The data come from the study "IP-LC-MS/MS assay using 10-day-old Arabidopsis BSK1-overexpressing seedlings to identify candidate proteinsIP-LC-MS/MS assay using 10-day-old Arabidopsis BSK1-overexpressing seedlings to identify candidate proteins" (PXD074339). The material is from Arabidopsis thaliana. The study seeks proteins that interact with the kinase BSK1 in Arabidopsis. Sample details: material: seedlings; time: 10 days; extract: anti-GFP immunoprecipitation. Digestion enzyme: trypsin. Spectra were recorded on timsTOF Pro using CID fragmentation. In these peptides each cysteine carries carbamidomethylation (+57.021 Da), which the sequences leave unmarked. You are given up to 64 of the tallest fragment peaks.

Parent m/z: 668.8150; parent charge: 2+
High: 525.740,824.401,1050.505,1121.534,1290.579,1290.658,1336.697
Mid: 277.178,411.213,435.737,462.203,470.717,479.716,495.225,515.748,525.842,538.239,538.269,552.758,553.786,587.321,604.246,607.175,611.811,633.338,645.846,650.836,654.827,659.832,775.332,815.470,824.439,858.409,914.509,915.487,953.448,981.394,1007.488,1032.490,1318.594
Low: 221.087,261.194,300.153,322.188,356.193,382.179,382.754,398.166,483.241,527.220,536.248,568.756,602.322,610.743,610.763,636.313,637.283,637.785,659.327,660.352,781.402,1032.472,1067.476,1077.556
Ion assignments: y4+ (538.269) | y7+ (824.401) | y8+ (953.448) | y9+ (1050.505) | y10+ (1121.534) | y9-H2O+ (1032.472) | y10-NH3++ (552.758) | b6-H2O+ (495.225)
Best hit: AGSAPEGTQFDTR (90%)
Mods: none
Calculated monoisotopic mass: 1335.6055 Da
Error: +7.4 ppm
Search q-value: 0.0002
Precursor neutral mass: 1335.615 Da
Order not fixed by the main ion series: A1-S3, G7-Q9, F10-R13